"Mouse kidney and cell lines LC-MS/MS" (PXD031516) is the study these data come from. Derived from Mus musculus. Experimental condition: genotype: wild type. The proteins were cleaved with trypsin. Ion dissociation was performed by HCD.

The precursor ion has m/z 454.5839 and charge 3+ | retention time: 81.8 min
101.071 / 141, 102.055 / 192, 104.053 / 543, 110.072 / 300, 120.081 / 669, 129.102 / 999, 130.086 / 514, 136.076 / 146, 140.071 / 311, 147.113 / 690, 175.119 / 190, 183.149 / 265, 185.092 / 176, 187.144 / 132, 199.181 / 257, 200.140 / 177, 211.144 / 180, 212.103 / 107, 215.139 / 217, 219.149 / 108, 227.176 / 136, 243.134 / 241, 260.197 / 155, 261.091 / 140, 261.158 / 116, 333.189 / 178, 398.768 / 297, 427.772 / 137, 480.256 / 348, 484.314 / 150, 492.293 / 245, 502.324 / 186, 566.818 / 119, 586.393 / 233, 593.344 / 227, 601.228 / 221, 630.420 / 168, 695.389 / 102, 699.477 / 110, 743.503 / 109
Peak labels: 147.11 y1; 260.20 y2; 187.14 y3^2; 502.32 y4; 630.42 y5; 743.50 y6; 566.82 y9^2; 129.10 y1-H2O; 130.09 y1-NH3; 484.31 y4-H2O; 427.77 y7-H2O^2; 492.29 y8-H2O^2; 212.10 b2-H2O; 601.23 b5-H2O; 101.07 a1; 102.06 imm(E); 104.05 imm(M)
Match: QTMEELKELLK
Match probability: 0.99
Modifications: none; Chemical formula: C59H104N14O20S; Theoretical neutral mass: 1360.7272 Da; Mass error: +2.0 ppm; Matched intensity: 48%; Bonds covered: 7 of 10; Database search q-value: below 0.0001; Species: Mus musculus; Observed mass: 1360.730 Da; Residues the ladder does not order: Q1-T2, M3-E5